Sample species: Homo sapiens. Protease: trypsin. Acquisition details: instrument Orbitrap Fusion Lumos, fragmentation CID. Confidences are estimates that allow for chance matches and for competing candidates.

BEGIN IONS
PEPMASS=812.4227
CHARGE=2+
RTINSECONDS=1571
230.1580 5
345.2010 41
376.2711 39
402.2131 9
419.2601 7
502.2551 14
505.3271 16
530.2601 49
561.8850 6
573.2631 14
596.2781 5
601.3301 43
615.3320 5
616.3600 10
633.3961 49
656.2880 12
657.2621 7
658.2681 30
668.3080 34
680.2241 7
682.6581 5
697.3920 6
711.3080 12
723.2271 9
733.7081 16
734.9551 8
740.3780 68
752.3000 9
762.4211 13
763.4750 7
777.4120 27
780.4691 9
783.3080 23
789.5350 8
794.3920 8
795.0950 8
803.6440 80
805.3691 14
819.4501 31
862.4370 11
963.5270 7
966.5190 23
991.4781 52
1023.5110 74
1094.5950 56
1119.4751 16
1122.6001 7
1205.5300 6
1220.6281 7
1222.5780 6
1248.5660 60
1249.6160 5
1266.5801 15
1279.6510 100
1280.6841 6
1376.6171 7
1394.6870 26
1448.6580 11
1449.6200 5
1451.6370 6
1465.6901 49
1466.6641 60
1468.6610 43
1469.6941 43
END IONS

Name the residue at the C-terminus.
Lysine, i.e. K.

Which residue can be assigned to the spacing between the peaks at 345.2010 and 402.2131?
With a residue mass of 57.0215, glycine (G) matches the gap of 57.0121.

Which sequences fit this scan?
(tmt)-DGQAGFGEQEK(tmt) - confident

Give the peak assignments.
376.2711 y1
505.3271 y2
633.3961 y3
762.4211 y4
819.4501 y5
966.5190 y6
1023.5110 y7
1094.5950 y8
1222.5780 y9
1279.6510 y10
345.2010 b1
402.2131 b2
530.2601 b3
601.3301 b4
862.4370 b7
991.4781 b8
1248.5660 b10
616.3600 y3-17

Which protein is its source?
Protein unc-13 homolog B (UNC13B, O14795), residues 305 to 315.